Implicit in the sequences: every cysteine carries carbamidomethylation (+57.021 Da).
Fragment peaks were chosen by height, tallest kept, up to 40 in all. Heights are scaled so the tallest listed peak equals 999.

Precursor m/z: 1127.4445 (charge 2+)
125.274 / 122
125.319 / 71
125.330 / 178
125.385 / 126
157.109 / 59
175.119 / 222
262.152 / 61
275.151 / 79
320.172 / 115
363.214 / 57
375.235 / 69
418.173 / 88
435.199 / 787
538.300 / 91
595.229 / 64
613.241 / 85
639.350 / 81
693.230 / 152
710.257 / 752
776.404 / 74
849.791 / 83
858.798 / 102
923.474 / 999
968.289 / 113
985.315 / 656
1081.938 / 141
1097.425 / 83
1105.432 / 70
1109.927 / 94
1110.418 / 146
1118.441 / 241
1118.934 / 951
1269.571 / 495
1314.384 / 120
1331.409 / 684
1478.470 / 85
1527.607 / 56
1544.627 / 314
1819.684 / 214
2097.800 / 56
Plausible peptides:
1. RYDCDCDCADFHTYLSR	0.99
Mods: only the fixed ones | Molecular formula: C92H132N28O33S3 | Calculated monoisotopic mass: 2252.8674 Da | Error: +3.1 ppm | Share of listed intensity explained: 86% | Bonds covered: 12 of 16 | Organism: Homo sapiens | Neutral mass: 2252.874 Da | Stretches of unproven order: R1-Y2, C6-D7, C8-D10
Peak identities: y1-H2O 157.109, y1 175.119, y2 262.152, b2 320.172, y3 375.235, b3-NH3 418.173, b3 435.199, y4 538.300, b4 595.229, y5 639.350, b5-NH3 693.230, b5 710.257, y6 776.404, b13-H2O 2+ 849.791, b13 2+ 858.798, y7 923.474, b7-NH3 968.289, b7 985.315, precursor-H2O 2+ 1118.441, precursor-NH3 2+ 1118.934, y10 1269.571, b10-NH3 1314.384, b10 1331.409, b11 1478.470, y12-NH3 1527.607, y12 1544.627, y14 1819.684

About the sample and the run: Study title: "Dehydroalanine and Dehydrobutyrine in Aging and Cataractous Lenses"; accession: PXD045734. Material from Homo sapiens was analysed. The sample: material: lens fiber cells; extract: urea-insoluble fraction; lens region: inner nucleus. For digestion, trypsin was used. Recorded with HCD fragmentation (instrument: Q Exactive).